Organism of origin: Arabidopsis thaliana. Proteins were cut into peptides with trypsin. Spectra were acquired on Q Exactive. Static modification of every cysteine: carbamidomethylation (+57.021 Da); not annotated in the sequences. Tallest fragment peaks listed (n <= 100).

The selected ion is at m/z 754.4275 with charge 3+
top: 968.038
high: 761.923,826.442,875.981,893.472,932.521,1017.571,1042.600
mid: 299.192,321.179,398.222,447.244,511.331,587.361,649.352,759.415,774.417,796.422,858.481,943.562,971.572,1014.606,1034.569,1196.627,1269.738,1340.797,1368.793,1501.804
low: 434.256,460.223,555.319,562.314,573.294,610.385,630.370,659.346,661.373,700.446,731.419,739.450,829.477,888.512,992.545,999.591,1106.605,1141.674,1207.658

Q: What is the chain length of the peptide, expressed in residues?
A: A total of 22 residues.

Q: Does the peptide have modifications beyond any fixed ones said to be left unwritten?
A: None to report.

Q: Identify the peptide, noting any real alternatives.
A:
- GGLVALVEGLRGFVPFSQISSK, probability 99%

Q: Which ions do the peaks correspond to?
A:
| m/z | ion |
|---|---|
| 321.179 | y3 |
| 434.256 | y4 |
| 562.314 | y5 |
| 649.352 | y6 |
| 796.422 | y7 |
| 893.472 | y8 |
| 447.244 | y8^2+ |
| 992.545 | y9 |
| 1196.627 | y11 |
| 761.923 | y14^2+ |
| 826.442 | y15^2+ |
| 875.981 | y16^2+ |
| 932.521 | y17^2+ |
| 968.038 | y18^2+ |
| 1017.571 | y19^2+ |
| 511.331 | b6 |
| 610.385 | b7 |
| 1269.738 | b13 |
| 1368.793 | b14 |
| 1340.797 | a14 |